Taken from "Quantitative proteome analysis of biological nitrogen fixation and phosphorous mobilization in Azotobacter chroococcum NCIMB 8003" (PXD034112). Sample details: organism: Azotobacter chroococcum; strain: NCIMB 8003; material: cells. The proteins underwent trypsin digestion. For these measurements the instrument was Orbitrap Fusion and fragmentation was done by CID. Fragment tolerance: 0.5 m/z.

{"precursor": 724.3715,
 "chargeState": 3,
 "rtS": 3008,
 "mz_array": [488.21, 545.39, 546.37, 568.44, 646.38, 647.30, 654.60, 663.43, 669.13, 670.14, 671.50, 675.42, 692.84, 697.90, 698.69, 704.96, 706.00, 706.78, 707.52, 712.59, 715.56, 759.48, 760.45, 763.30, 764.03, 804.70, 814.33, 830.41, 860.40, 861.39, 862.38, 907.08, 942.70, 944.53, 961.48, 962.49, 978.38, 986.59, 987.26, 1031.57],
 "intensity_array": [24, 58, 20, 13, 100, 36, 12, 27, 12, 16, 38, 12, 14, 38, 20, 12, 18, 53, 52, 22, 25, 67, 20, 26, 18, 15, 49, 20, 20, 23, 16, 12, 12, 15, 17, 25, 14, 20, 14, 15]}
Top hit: AQSGEKTGFAYSNAITGEALR
Match probability: 0.99
Modified residues: none; Precursor error: +12.5 ppm; Residues the ladder does not order: A1-Q2, S3-Y11, L20-R21
Fragment matches: 488.21 y4, 545.39 y5, 646.38 y6, 759.48 y7, 830.41 y8, 944.53 y9, 1031.57 y10, 986.59 y19++, 671.50 b13++, 763.30 b15++, 814.33 b16++, 907.08 b18++, 942.70 b19++, 697.90 b14-H2O++ or y13-H2O++, 706.78 b14++ or y13++, 546.37 y5 iso1, 647.30 y6 iso1, 760.45 y7 iso1